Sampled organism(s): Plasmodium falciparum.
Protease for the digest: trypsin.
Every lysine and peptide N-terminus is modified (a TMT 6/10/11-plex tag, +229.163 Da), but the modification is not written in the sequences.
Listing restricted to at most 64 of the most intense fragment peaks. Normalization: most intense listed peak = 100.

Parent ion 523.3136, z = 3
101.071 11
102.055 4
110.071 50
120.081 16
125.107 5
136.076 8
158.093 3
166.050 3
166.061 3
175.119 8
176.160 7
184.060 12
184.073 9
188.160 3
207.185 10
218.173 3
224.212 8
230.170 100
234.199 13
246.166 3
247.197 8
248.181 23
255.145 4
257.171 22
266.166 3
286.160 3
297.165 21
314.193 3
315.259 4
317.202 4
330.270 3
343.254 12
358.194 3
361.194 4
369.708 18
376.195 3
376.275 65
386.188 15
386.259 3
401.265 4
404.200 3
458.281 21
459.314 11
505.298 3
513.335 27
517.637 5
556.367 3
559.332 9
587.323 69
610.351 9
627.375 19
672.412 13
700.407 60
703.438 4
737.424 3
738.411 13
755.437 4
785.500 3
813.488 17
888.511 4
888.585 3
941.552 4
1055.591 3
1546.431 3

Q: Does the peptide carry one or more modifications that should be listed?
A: Yes, it is modified: deamidation on N2.

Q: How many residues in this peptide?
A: Length: 9 residues.

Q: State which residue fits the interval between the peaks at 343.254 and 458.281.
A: The step is 115.027; asparagine (N) with deamidation has residue mass 115.027 and matches it.

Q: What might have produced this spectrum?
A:
  LN(+0.98)EIIQNHK - very strong

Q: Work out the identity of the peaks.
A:
101.071 → imm(Q)
102.055 → imm(E)
110.071 → imm(H)
230.170 → intact tag
257.171 → y2^2
314.193 → y3^2
315.259 → a1
343.254 → b1
369.708 → y4-NH3^2
376.275 → y1
458.281 → b2
513.335 → y2
517.637 → parent-NH3^3
559.332 → a3
587.323 → b3
610.351 → y3-NH3
627.375 → y3
672.412 → a4
700.407 → b4
737.424 → y4-H2O
738.411 → y4-NH3
755.437 → y4
785.500 → a5
813.488 → b5
941.552 → b6
1055.591 → b7

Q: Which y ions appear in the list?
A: y1, y2, y3 and y4.

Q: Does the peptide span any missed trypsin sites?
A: Zero.